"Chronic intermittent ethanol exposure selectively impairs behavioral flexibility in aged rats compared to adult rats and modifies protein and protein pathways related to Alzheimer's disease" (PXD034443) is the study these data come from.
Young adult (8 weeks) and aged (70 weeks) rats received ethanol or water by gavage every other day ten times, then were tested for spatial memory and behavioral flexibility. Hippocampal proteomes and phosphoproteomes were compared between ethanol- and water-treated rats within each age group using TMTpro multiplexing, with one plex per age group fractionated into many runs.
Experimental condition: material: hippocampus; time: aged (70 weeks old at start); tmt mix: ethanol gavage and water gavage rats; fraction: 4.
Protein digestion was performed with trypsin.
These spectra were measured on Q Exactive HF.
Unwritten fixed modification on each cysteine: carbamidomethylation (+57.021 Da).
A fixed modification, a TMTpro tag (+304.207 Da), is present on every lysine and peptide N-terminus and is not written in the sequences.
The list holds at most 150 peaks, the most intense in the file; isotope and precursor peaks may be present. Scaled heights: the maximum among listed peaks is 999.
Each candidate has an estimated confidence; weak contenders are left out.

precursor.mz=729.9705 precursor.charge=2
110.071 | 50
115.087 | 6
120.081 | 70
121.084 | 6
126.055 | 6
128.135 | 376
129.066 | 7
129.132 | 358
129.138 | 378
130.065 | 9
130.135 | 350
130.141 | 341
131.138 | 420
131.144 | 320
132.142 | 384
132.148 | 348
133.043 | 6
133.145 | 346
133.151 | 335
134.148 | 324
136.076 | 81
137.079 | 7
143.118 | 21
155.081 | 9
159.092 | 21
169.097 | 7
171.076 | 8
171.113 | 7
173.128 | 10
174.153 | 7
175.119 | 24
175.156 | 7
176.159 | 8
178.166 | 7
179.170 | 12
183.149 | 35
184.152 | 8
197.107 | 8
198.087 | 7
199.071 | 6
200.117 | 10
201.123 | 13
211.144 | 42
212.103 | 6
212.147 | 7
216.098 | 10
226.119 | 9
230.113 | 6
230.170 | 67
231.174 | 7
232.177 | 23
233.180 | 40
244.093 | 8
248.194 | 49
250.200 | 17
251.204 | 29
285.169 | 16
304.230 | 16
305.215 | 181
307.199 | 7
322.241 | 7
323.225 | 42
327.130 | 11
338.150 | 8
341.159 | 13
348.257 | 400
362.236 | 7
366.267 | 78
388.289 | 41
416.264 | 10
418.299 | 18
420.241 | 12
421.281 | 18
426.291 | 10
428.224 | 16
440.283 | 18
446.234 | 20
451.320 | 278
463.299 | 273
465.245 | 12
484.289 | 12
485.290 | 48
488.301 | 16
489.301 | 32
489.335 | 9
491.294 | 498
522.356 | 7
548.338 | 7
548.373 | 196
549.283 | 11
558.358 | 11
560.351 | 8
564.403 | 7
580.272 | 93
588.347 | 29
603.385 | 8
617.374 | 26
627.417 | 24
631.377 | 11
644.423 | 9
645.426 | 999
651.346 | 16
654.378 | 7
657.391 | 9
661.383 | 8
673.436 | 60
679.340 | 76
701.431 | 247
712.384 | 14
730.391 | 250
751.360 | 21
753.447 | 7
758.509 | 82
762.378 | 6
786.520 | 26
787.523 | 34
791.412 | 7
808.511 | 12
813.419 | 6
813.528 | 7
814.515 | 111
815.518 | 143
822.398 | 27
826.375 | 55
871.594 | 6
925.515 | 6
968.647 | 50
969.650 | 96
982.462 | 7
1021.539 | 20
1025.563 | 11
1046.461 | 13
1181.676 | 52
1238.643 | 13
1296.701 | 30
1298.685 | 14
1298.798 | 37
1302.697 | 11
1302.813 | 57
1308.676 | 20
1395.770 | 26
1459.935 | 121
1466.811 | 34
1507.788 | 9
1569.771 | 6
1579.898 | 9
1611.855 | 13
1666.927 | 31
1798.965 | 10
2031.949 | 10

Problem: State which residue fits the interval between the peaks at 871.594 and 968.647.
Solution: The separation is 97.053, consistent with proline (P) at residue mass 97.053.

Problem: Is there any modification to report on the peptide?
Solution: Nope.

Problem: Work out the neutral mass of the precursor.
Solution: 1457.926 Da = 2 × (m/z − 1.00728).

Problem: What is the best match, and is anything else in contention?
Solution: WPLLPPK (prob. 0.99)

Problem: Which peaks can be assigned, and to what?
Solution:
ion	m/z
y_1	451.320
y_2	548.373
y_3	645.426
y_4	758.509
y_5	871.594
y_6	968.647
b_1	491.294
b_2	588.347
b_3	701.431
b_4	814.515
y_3-H2O	627.417
a_1	463.299
a_2	560.351
a_3	673.436
a_4	786.520
int PL-CO	183.149
int PL	211.144
int PLLP	421.281
Imm-W	159.092
tag ion	305.215
reporter ion	128.135
reporter ion	129.132
reporter ion	129.138
reporter ion	130.135
reporter ion	130.141
reporter ion	131.138
reporter ion	131.144
reporter ion	132.142
reporter ion	132.148
reporter ion	133.145
reporter ion	133.151
reporter ion	134.148
int PL-CO 13C	184.152
int PL 13C	212.147